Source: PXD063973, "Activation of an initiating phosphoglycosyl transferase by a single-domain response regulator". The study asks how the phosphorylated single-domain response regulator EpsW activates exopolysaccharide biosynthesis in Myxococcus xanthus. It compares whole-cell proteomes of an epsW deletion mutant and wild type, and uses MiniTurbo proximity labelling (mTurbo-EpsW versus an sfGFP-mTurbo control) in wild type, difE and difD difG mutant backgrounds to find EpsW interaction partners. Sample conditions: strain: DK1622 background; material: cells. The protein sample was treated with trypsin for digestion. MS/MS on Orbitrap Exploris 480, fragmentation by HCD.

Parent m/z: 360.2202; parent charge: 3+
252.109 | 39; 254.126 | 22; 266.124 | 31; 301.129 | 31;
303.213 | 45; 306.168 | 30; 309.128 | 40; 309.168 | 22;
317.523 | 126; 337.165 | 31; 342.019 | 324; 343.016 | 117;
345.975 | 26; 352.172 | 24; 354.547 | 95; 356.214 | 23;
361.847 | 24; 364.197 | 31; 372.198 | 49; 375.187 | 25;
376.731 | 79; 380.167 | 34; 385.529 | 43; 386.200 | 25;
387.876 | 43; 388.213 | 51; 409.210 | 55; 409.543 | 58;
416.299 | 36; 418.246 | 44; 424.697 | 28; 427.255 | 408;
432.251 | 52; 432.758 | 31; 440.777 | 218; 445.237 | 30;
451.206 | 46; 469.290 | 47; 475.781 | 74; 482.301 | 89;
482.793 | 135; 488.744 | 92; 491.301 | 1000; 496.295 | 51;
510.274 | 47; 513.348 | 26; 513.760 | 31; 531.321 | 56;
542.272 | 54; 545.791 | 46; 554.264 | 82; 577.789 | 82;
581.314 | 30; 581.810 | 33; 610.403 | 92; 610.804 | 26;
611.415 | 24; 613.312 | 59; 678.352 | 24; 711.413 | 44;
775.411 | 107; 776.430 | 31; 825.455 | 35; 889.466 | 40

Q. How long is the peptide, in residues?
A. 9 residues in total.

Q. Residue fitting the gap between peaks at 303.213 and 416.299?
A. Taking the difference yields 113.086, in agreement with leucine or isoleucine (L/I), residue mass 113.084.

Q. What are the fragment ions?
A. 303.213: y2, 354.547: p-NH3 3+, 372.198: int. TNR, 416.299: y3, 440.777: y7 2+, 482.301: y8-H2O 2+, 482.793: y8-NH3 2+, 491.301: y8 2+, 513.348: y4, 610.403: y5, 776.430: b7

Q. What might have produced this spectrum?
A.
  PTNRPPIRK (confidence 0.99)